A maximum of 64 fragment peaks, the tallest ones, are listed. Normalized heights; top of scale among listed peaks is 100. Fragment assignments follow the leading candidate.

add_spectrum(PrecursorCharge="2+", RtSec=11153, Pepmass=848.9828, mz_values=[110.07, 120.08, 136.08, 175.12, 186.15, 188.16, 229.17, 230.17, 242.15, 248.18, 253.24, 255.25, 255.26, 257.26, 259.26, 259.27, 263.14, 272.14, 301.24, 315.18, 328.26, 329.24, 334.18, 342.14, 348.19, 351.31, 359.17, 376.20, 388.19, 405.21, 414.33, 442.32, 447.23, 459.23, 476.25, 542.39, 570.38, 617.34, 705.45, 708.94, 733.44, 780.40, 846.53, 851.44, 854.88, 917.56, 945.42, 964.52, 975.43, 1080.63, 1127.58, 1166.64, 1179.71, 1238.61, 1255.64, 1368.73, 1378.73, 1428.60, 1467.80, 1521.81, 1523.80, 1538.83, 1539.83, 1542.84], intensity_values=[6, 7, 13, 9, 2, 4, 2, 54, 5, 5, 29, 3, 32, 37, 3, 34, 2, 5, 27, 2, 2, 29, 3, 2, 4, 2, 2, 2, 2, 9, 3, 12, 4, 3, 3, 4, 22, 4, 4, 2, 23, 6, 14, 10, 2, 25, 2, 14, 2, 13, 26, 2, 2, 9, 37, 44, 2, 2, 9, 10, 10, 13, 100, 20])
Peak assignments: imm Y (136.08), y1 (175.12), cleaved tag (230.17), internal IQ (242.15), internal YV (263.14), y2-NH3 (272.14), a1 (301.24), b1 (329.24), internal AYV (334.18), internal YLA (348.19), y3-NH3 (359.17), y3 (376.20), internal IQY (405.21), a2 (414.33), b2 (442.32), y4 (447.23), internal QYLA (476.25), a3 (542.39), b3 (570.38), y6 (617.34), a4 (705.45), b4 (733.44), y7 (780.40), b5 (846.53), y8 (851.44), b6 (917.56), y9 (964.52), b7 (1080.63), y10 (1127.58), b8 (1179.71), y11-NH3 (1238.61), y11 (1255.64), y12 (1368.73)
Possible peptides:
  [TMT6plex]-VIQYLAYVAASNR [99%]
PTMs: a TMT 6/10/11-plex tag on the N-terminus; Molecular formula: C75[13C]4H126N19[15N]O21; Theoretical neutral mass: 1695.9511 Da; Precursor error: -0.0 ppm; Bonds covered: 11 of 12; Protein: Myosin heavy chain (MGAL_10B091605, A0A8B6F4D6); Protein positions: 194-206; Observed mass: 1695.951 Da; Residues the ladder does not order: S11-N12

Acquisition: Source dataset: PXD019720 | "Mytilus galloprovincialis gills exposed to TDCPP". The material is from Mytilus galloprovincialis. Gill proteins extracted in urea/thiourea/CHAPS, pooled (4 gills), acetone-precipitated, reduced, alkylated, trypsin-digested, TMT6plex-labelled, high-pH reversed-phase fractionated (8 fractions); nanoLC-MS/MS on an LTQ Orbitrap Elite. Sample details: run type: fraction series; material: gills; mixed conditions: control, solvent control (acetone) and TDCPP 10 µg/L at 7 and 28 days; extract: high pH reversed-phase peptide fraction; fraction: fraction 8. The sample was digested using trypsin. The data come from LTQ Orbitrap Elite.